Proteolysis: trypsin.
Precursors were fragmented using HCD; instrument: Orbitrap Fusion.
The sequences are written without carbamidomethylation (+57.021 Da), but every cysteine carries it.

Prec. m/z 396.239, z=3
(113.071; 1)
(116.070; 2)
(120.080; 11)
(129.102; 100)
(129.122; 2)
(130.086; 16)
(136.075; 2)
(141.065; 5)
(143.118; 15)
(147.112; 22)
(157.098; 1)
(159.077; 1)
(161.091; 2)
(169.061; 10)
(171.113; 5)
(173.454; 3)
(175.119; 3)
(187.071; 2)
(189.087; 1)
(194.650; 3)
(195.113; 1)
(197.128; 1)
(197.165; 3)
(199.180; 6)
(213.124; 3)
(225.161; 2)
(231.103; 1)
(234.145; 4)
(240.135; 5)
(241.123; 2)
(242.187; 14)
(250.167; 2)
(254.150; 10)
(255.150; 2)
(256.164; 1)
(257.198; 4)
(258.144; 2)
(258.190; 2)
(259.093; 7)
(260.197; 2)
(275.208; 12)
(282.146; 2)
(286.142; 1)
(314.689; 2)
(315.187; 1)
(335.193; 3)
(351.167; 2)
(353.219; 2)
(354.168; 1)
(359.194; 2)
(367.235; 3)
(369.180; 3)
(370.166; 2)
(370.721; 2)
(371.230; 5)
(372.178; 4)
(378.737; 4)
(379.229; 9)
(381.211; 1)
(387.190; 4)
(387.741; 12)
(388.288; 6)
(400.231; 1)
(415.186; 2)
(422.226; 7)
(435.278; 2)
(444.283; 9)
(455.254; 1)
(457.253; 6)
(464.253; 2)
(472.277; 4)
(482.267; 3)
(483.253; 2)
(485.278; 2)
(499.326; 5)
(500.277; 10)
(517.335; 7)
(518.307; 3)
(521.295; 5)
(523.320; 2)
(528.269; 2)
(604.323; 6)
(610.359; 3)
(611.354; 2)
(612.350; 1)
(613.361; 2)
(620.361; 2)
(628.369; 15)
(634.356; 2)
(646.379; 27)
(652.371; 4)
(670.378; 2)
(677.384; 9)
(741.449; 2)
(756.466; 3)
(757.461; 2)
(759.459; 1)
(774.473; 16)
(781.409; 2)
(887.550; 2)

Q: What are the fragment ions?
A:
147.112 y1 +K
275.208 y2 +K
388.288 y3 +L
194.650 y3^2+
517.335 y4 +E
646.379 y5 +E
774.473 y6 +K
387.741 y6^2+
887.550 y7 +I
444.283 y7^2+
187.071 b2 +EG
670.378 b6
129.102 y1-H2O
130.086 y1-NH3
257.198 y2-H2O
499.326 y4-H2O
250.167 y4-H2O^2+
628.369 y5-H2O
314.689 y5-H2O^2+
756.466 y6-H2O
378.737 y6-H2O^2+
379.229 y6-NH3^2+
435.278 y7-H2O^2+
169.061 b2-H2O
282.146 b3-H2O
523.320 b5-H2O
652.371 b6-H2O
781.409 b7-H2O
159.077 a2
353.219 int(IKE-H2O)
354.168 int(EEL-H2O)
369.180 int(KEE-H2O)
371.230 int(IKE)
372.178 int(EEL)
387.190 int(KEE)

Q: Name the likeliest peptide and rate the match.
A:
* EGIIKEELKK [0.99]

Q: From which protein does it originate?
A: Phosphate acyltransferase (plsX, Q8RGX8), residues 39 to 48.

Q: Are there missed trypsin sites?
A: The enzyme failed to cut after K5 and K9, giving a count of 2.

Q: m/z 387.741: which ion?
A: The annotation at m/z 387.741 is y6^2+, which stands for the last 6 residues (KEELKK), charge 2+.